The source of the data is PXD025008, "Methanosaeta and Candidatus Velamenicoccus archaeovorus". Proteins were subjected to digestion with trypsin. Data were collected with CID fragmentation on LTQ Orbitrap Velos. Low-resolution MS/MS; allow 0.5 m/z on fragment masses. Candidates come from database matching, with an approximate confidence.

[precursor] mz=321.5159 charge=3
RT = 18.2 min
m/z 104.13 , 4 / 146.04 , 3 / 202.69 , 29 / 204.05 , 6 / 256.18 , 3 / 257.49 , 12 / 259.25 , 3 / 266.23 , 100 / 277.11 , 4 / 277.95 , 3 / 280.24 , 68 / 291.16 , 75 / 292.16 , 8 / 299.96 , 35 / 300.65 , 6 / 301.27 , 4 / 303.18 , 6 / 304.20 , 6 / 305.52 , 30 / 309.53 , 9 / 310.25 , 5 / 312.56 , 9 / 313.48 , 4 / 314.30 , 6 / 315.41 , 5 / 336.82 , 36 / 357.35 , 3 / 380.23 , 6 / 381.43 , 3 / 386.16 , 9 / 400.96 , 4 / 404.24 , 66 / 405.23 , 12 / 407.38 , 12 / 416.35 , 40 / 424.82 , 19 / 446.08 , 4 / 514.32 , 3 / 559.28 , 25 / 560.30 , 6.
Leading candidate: MKDALLSGK
P(correct): 99%
Theoretical neutral mass: 961.5267 Da
Matched intensity: 56%
Backbone bonds with an ion: 5 of 8
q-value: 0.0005
Precursor neutral mass: 961.526 Da
Order taken from the database: K2-A4, G8-K9
Fragment annotation: 202.69 (y4 2+), 204.05 (y2), 259.25 (y5 2+), 280.24 (b5 2+), 291.16 (y3), 336.82 (b6 2+), 380.23 (b7 2+), 404.24 (y4), 405.23 (y4 M+1), 407.38 (y8-H2O 2+), 416.35 (y8 2+), 446.08 (b4), 559.28 (b5), 560.30 (b5 M+1)